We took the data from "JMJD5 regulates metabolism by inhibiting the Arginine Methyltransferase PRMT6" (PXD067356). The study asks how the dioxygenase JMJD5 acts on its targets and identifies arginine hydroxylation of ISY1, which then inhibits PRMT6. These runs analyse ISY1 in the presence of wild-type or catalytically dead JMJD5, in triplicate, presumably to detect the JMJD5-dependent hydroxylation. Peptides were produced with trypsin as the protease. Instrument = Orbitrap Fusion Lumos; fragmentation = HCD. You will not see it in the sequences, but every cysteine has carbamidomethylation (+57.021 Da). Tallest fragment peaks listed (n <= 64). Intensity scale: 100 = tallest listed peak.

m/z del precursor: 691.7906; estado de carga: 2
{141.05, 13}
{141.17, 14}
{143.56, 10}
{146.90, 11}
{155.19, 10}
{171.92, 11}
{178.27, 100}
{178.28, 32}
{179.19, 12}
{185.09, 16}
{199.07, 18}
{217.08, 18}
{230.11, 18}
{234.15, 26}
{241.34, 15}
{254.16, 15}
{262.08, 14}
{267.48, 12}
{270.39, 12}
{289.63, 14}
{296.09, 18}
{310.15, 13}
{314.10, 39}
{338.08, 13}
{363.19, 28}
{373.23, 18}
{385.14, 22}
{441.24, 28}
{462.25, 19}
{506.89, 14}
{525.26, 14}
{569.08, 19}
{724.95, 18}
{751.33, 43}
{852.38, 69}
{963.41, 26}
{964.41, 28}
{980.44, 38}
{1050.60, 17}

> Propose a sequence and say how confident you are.
#1 ESDAQTCEVESK, 99%

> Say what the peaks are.
b(2)-H2O = 199.07 | b(2) = 217.08 | y(2) = 234.15 | b(3)-H2O = 314.10 | y(3) = 363.19 | b(4)-H2O = 385.14 | y(4) = 462.25 | y(6) = 751.33 | y(7) = 852.38 | y(8)-NH3 = 963.41 | y(8)-NH3 isotope = 964.41 | y(8) = 980.44